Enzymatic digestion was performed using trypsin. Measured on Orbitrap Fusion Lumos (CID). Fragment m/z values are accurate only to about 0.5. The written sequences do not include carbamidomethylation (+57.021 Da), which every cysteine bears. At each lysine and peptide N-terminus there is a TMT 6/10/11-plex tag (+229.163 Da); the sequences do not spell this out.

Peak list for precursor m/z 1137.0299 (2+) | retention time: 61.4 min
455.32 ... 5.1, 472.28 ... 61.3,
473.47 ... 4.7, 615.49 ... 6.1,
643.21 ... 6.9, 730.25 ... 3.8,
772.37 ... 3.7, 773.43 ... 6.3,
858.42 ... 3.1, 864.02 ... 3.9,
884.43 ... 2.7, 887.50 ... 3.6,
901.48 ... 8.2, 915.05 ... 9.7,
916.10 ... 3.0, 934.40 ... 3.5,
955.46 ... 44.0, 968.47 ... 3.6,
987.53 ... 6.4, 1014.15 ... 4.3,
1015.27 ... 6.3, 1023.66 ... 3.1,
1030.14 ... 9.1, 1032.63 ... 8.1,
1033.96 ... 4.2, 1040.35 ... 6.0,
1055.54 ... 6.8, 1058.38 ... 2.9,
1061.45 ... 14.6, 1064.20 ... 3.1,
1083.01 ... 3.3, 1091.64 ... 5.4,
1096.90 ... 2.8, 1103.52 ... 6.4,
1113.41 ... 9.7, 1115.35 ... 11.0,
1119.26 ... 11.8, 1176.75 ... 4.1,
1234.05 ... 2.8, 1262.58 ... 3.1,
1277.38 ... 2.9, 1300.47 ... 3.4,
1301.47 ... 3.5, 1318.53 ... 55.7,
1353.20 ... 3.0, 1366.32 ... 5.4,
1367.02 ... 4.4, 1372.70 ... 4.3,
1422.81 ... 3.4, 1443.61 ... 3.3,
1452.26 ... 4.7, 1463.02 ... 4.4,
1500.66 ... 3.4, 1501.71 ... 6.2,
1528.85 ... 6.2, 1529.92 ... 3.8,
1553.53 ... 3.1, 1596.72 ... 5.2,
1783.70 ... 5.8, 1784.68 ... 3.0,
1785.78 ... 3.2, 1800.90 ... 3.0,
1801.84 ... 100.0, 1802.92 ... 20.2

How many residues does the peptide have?
Its length is 19 residues.

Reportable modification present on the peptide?
No reportable modification.

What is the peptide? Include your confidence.
ENGLEECAGEPLSADPEAR
Confidence in the match: high, 99%
Lower-ranked matches: nothing close

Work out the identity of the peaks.
1801.84,b15
472.28,y4
1318.53,b10
955.46,y9
1802.92,b15 13C
1061.45,b7
1115.35,b8-NH3
901.48,b6
1528.85,b12
1501.71,y14
615.49,a4
473.47,y4 13C
1372.70,y13
1529.92,b12 13C
772.37,b5
858.42,y8
1800.90,y17
884.43,b6-NH3

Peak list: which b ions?
b5, b6, b7, b10, b12 and b15.

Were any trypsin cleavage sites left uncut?
None.

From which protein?
Zinc finger protein 592 (ZNF592, Q92610), residues 1215 to 1233.

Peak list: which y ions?
y4, y8, y9, y13, y14 and y17.